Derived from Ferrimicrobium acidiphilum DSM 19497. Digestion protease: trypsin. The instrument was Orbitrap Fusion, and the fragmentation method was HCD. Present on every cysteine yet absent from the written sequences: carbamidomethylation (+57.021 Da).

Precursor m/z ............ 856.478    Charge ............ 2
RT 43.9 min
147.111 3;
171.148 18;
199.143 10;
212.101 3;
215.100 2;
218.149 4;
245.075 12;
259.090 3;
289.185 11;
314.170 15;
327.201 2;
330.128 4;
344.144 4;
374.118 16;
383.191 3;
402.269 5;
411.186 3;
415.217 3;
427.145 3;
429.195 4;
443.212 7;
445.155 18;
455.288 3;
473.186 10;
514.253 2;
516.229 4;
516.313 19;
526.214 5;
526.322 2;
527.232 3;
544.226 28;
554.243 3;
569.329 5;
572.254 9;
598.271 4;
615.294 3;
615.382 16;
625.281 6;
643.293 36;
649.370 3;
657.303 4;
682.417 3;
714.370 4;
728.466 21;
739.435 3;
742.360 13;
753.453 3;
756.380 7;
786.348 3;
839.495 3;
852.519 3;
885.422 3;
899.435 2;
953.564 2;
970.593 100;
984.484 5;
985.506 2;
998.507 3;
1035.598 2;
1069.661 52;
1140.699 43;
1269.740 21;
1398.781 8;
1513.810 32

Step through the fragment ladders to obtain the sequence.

The precursor sits at m/z 856.478 with charge 2+, so the neutral mass is 1710.941 Da.

From the C-terminus, the y series, with water plus one proton (19.018) as its origin:
y1 147.111: +128.093 = K
y2 218.149: +71.038 = A
y3 289.185: +71.036 = A
y4 402.269: +113.084 = L/I
y5 516.313: +114.044 = N
y6 615.382: +99.069 = V
y7 728.466: +113.084 = L/I
y9 970.593: +242.127 = a mass that would fit E + L/I, or K + N
y10 1069.661: +99.068 = V
y11 1140.699: +71.038 = A
y12 1269.740: +129.041 = E
y13 1398.781: +129.041 = E
y14 1513.810: +115.029 = D
Final y -> MH+: 198.14 = a gap consistent with V + V

Reading the b ions from the N-terminus, with a proton (1.007) as the start:
b2 199.143: +198.136 = a gap consistent with V + V
b3 314.170: +115.027 = D
b4 443.212: +129.042 = E
b5 572.254: +129.042 = E
b6 643.293: +71.039 = A
b7 742.360: +99.067 = V
b9 984.484: +242.124 = a mass that would fit E + L/I, or K + N

Partial sequence: <gap 198.136>DEEAV<gap 242.124>LVNLAAK. I and L are not distinguished.

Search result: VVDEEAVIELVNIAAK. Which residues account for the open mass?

198.136: VV, 198.137 by calculation
242.124: IE, 242.127 by calculation
The peptide's calculated mass is 1710.940 Da.

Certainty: 99%
Annotation: 147.111 (y1); 171.148 (a2); 199.143 (b2); 215.100 (int. VD); 218.149 (y2); 245.075 (int. DE); 259.090 (int. EE); 289.185 (y3); 314.170 (b3); 327.201 (int. LVN); 330.128 (int. EEA); 344.144 (int. VDE); 374.118 (int. DEE); 402.269 (y4); 415.217 (a4); 429.195 (int. EEAV); 443.212 (b4); 445.155 (int. DEEA); 455.288 (int. VIEL); 473.186 (int. VDEE); 516.313 (y5); 526.322 (y10-H2O++); 554.243 (b5-H2O); 572.254 (b5); 615.294 (a6); 615.382 (y6); 625.281 (b6-H2O); 643.293 (b6); 714.370 (a7); 728.466 (y7); 742.360 (b7); 839.495 (y8-H2O); 953.564 (y9-NH3); 970.593 (y9); 984.484 (b9); 1069.661 (y10); 1140.699 (y11); 1269.740 (y12); 1398.781 (y13); 1513.810 (y14)